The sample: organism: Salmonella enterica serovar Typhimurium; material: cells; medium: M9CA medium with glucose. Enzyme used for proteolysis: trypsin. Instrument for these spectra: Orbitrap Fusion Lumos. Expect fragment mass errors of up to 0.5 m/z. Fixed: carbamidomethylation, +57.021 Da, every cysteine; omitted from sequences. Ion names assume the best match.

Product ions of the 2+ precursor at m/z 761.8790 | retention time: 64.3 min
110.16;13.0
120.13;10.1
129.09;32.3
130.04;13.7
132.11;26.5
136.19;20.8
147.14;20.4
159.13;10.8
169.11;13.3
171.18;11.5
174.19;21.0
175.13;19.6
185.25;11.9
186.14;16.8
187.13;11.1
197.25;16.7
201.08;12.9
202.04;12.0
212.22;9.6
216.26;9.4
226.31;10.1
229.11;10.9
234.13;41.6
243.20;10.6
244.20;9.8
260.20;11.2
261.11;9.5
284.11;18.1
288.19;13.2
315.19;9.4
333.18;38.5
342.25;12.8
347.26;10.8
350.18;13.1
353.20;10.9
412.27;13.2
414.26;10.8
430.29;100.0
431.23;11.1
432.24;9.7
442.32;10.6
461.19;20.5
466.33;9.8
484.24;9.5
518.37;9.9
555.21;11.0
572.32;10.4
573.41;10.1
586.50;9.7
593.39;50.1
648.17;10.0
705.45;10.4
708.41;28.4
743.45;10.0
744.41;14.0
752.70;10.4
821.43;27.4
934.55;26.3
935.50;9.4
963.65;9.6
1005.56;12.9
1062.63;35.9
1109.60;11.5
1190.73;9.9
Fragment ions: 147.14 -> y1 +K, 234.13 -> y2 +S, 430.29 -> y4 +PV, 593.39 -> y5 +Y, 708.41 -> y6 +D, 821.43 -> y7 +L, 934.55 -> y8 +L, 1005.56 -> y9 +A, 1062.63 -> y10 +G, 1190.73 -> y11 +Q, 461.19 -> b3 +NW[Dioxidation]Q, 129.09 -> y1-H2O, 412.27 -> y4-H2O, 572.32 -> b5-NH3, 315.19 -> y3-H2O or b2-H2O, 333.18 -> b2 or y3, 136.19 -> imm Y, 431.23 -> y4 13C, 935.50 -> y8 13C
Matches:
#1 NW[Dioxidation]QGALLDYPVSK (80%)
#2 something else (20%)
Measured neutral mass: 1521.743 Da